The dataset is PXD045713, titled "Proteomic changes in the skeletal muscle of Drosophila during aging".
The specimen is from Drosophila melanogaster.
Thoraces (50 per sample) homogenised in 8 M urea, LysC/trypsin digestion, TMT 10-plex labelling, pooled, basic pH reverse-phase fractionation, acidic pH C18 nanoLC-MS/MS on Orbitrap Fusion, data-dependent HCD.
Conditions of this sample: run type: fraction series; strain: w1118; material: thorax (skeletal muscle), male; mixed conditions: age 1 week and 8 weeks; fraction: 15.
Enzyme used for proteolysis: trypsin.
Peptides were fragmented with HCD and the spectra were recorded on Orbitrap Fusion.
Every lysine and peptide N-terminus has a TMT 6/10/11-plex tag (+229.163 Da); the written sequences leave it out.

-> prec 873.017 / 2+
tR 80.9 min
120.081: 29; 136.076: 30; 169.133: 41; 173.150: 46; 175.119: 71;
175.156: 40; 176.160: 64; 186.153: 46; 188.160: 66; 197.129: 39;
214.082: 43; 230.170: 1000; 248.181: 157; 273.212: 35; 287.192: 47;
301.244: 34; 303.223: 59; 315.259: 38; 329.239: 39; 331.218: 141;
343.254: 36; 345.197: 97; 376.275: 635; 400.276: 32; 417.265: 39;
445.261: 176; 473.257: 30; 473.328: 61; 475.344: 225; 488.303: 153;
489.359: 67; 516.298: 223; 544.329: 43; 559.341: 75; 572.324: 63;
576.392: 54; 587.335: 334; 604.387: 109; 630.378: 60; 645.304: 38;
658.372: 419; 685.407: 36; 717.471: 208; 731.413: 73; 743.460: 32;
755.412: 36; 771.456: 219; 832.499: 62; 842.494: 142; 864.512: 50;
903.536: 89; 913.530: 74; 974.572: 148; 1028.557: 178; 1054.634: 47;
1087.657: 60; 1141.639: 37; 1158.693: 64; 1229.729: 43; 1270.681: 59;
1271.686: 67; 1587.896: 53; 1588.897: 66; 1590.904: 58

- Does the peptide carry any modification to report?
  Negative.

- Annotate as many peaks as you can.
  376.275 (y1 +K), 475.344 (y2 +V), 604.387 (y3 +E), 717.471 (y4 +L), 832.499 (y5 +D), 903.536 (y6 +A), 974.572 (y7 +A), 1087.657 (y8 +I), 544.329 (y8^2), 1158.693 (y9 +A), 1229.729 (y10 +A), 331.218 (b1 +T), 445.261 (b2 +N), 516.298 (b3 +A), 587.335 (b4 +A), 658.372 (b5 +A), 771.456 (b6 +I), 842.494 (b7 +A), 913.530 (b8 +A), 1028.557 (b9 +D), 1141.639 (b10 +L), 1270.681 (b11 +E), 303.223 (a1), 417.265 (a2), 488.303 (a3), 559.341 (a4), 630.378 (a5), 743.460 (a6), 230.170 (whole tag), 1271.686 (b11 iso1)

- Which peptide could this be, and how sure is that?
  TNAAAIAADLEVK, probability 99%

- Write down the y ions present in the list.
  y1, y2, y3, y4, y5, y6, y7, y8, y9 and y10.

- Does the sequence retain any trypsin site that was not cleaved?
  There are none.

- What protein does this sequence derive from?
  Myomesin and myosin binding protein (MnM, Q9VZT8), residues 1118 to 1130.

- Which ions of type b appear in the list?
  b1, b2, b3, b4, b5, b6, b7, b8, b9, b10 and b11.